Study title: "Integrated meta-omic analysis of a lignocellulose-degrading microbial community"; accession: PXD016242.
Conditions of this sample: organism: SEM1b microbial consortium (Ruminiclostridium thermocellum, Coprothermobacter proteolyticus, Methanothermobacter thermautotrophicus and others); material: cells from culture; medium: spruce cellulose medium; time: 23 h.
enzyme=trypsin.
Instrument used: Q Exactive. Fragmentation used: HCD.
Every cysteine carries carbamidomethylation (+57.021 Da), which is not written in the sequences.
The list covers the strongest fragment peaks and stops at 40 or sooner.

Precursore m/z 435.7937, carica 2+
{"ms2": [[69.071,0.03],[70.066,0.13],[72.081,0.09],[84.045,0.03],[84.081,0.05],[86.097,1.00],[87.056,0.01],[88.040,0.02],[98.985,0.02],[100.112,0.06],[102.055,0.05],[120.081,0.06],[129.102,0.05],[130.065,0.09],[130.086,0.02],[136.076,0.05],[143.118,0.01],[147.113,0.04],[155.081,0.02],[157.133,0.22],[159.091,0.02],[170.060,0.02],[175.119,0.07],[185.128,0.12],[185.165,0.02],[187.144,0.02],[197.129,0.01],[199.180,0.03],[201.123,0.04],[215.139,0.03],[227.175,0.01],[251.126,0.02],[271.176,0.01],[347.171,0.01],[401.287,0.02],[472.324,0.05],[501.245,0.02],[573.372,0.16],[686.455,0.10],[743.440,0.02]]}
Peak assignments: 86.097 immonium L/I, 157.133 a(2), 175.119 y(1), 185.128 b(2), 187.144 int IT-CO, 197.129 int IT-H2O, 199.180 int LI-CO, 215.139 int IT, 227.175 int LI, 271.176 y(2)-NH3, 401.287 y(3), 472.324 y(4), 573.372 y(5), 686.455 y(6)
Peptide call: ALITALIR, probability 0.50; else AILTALLR, probability 0.50
I/L variants: identical fragment masses.
Precursor neutral mass: 869.573 Da